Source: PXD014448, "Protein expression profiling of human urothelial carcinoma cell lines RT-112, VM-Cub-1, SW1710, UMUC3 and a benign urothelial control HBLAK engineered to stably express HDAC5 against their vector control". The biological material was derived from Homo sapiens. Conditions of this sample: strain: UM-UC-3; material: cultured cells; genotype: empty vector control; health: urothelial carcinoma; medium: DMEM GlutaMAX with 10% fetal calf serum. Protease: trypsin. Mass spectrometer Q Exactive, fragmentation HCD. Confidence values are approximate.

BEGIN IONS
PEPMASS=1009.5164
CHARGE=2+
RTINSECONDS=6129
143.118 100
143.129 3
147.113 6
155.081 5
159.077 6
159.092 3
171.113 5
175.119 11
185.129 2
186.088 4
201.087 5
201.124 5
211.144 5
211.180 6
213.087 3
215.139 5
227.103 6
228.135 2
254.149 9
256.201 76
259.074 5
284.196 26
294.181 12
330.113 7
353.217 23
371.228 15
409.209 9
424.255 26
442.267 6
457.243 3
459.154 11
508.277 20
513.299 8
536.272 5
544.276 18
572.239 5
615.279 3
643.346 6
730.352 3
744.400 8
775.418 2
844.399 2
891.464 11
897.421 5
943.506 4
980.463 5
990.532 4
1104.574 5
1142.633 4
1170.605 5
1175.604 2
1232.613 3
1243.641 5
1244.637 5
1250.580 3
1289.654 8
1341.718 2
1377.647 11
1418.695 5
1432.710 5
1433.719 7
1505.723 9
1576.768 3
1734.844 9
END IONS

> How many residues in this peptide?
Length: 19 residues.

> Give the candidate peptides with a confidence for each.
1) (cam)-IISAASEGGANVFTVSYFK (confidence 90%)

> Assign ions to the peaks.
  143.118 a1
  147.113 y1
  159.077 int(SA)
  171.113 b1
  186.088 int(AN)
  201.124 int(IS)
  256.201 a2
  284.196 b2
  294.181 y2
  353.217 b3-H2O
  371.228 b3
  424.255 b4-H2O
  442.267 b4
  457.243 y3
  513.299 b5
  544.276 y4
  643.346 y5
  744.400 y6
  891.464 y7
  990.532 y8
  1104.574 y9
  1175.604 y10
  1232.613 y11
  1289.654 y12
  1418.695 y13
  1505.723 y14
  1576.768 y15
  1734.844 y17

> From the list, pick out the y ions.
y1, y2, y3, y4, y5, y6, y7, y8, y9, y10, y11, y12, y13, y14, y15 and y17.

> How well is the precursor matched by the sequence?
Against the calculated m/z of 1009.5151, the error is +1.3 ppm.

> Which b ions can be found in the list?
b1, b2, b3, b4 and b5.

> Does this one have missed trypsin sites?
Zero missed sites.